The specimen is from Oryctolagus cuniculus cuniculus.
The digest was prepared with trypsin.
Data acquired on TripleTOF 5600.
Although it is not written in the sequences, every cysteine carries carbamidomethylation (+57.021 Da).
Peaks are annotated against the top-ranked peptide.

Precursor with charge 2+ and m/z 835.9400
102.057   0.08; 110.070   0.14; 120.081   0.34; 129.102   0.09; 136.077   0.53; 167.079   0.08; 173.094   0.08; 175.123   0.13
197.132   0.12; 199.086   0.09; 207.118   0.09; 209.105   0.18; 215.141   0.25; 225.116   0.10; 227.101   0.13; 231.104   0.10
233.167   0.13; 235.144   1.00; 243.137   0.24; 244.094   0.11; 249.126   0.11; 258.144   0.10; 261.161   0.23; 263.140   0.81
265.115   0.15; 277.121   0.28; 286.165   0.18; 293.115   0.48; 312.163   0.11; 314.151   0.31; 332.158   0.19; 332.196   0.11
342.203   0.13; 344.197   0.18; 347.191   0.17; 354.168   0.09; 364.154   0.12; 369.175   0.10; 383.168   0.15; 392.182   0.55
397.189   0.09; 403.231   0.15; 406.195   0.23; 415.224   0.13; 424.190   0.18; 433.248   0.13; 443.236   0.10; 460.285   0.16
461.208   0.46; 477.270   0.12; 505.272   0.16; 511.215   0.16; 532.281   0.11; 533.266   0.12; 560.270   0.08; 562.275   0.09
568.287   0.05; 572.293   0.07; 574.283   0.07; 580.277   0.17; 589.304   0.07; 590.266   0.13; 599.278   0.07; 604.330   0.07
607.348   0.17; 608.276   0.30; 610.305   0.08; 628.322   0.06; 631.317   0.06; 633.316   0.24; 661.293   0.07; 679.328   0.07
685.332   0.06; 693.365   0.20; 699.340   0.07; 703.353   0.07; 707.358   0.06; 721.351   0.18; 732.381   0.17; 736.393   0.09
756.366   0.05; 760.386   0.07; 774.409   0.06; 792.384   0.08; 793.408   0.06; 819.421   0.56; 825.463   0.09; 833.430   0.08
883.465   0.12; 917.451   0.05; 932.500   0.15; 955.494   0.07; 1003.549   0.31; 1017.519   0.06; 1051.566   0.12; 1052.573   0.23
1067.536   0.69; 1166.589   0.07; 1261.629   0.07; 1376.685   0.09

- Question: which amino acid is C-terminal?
  The residue is lysine (K).

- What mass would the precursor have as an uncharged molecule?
  1669.865 Da, the result of (m/z minus 1.00728) times 2.

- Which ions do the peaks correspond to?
  y3 = 347.191 | y4 = 460.285 | y5 = 607.348 | y6 = 736.393 | y7 = 883.465 | y9 = 1067.536 | y10 = 1166.589 | b2 = 263.140 | b3 = 392.182 | b4 = 505.272 | b5 = 604.330 | y1-H2O = 129.102 | y2-H2O = 258.144 | a2 = 235.144 | a4 = 477.270 | internal FLA = 332.196 | internal ELV = 342.203 | internal SFE = 364.154 | internal YEL = 406.195 | internal FEF = 424.190 | internal PSFE = 461.208 | internal PSFEF = 608.276 | immonium E = 102.057 | immonium F = 120.081 | immonium Y = 136.077

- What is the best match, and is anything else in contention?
  VYELVPSFEFLAEK (prob. 99%)

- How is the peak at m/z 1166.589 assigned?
  Ion y10 is the peak at m/z 1166.589: the last 10 residues (VPSFEFLAEK), charge 1+.

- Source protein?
  Dynein axonemal heavy chain 8 (DNAH8, G1T585), residues 2758 to 2771.

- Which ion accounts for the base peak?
  At m/z 235.144: a2, corresponding to the first 2 residues (VY), charge 1+, minus CO.